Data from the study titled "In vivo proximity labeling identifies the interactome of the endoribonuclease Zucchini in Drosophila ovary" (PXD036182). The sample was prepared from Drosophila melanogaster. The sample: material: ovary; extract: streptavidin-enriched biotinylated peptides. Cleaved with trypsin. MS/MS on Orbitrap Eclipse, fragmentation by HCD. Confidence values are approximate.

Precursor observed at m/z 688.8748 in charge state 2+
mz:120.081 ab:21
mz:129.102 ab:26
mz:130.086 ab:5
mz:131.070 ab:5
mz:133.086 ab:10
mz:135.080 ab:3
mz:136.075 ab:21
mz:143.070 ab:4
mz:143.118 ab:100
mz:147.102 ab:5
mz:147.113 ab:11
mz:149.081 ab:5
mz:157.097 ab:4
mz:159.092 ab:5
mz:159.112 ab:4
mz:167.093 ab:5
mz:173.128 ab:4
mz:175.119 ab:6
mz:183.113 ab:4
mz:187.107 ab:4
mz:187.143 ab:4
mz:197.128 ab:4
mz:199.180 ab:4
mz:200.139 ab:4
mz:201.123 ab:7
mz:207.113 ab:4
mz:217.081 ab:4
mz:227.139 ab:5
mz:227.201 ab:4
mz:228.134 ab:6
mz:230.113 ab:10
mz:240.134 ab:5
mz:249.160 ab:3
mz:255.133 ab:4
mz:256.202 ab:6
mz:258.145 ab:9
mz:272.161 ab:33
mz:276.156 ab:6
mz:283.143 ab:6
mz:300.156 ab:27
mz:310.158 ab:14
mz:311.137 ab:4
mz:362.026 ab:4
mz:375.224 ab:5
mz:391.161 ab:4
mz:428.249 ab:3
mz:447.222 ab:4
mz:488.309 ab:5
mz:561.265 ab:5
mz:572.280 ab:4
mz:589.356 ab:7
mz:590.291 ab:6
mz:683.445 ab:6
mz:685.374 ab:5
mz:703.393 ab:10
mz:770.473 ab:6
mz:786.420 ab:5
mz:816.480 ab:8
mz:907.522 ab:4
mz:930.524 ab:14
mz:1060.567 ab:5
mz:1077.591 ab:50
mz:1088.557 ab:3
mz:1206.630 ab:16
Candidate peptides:
- (cam)-IEFNLNTLVEK	80%
Identified fragments: 120.081 imm. F, 129.102 y(1)-H2O, 130.086 y(1)-NH3, 143.118 a(1), 147.113 y(1), 200.139 int(NL-CO), 228.134 int(NL), 258.145 y(2)-H2O, 272.161 a(2), 276.156 y(2), 300.156 b(2), 375.224 y(3), 391.161 int(EFN), 428.249 int(NTLV), 447.222 b(3), 488.309 y(4), 561.265 b(4), 589.356 y(5), 703.393 y(6), 816.480 y(7), 930.524 y(8), 1060.567 y(9)-NH3, 1077.591 y(9), 1206.630 y(10)